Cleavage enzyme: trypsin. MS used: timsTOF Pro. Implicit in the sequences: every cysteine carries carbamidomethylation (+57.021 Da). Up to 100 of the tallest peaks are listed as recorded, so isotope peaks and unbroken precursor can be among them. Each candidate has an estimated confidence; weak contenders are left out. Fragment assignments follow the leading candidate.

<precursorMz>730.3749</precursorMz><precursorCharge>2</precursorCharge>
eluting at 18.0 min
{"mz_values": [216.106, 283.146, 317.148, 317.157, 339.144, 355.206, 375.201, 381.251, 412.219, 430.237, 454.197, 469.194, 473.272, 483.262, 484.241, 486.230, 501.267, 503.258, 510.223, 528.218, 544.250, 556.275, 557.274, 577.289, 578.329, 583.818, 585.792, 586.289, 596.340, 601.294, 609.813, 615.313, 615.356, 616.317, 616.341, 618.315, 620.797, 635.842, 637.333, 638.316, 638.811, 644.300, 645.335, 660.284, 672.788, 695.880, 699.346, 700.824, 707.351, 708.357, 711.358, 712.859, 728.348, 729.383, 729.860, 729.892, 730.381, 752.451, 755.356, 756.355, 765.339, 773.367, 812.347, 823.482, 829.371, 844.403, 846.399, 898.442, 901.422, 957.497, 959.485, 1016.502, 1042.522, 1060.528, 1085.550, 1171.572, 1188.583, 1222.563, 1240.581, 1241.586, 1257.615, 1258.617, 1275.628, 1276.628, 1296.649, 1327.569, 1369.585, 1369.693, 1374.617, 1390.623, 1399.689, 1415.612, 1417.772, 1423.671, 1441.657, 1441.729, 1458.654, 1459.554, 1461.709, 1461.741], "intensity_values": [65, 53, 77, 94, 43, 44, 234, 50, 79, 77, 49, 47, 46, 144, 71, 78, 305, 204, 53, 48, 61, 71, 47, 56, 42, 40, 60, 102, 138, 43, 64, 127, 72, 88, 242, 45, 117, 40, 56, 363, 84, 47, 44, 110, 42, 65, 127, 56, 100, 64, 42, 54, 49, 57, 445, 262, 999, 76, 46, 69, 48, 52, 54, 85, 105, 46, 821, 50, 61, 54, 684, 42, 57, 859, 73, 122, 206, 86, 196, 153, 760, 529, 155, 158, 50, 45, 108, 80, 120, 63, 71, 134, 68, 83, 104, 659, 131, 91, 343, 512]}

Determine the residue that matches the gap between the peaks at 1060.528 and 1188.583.
The residue matching the gap of 128.055 is glutamine (Q), residue mass 128.059.

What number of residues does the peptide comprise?
13 residues.

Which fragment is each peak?
375.201 = y3 +NNK, 503.258 = y4 +Q, 616.341 = y5 +L, 846.399 = y7 +DD, 959.485 = y8 +L, 1060.528 = y9 +T, 1188.583 = y10 +Q, 1275.628 = y11 +S, 638.316 = y11++, 501.267 = b5, 844.403 = b8 +LDD, 957.497 = b9 +L, 1085.550 = b10 +Q, 486.230 = y4-NH3, 829.371 = y7-NH3, 1042.522 = y9-H2O, 1171.572 = y10-NH3, 585.792 = y10-H2O++, 586.289 = y10-NH3++, 1257.615 = y11-H2O, 483.262 = b5-H2O, 484.241 = b5-NH3, 596.340 = b6-H2O, 711.358 = b7-H2O, 473.272 = a5, 317.148 = SQT internal, 1258.617 = y11-H2O isotope, 1276.628 = y11 isotope

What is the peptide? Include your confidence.
AISQTLDDLQNNK
Conf.: very strong, 99%
Other candidates: nothing close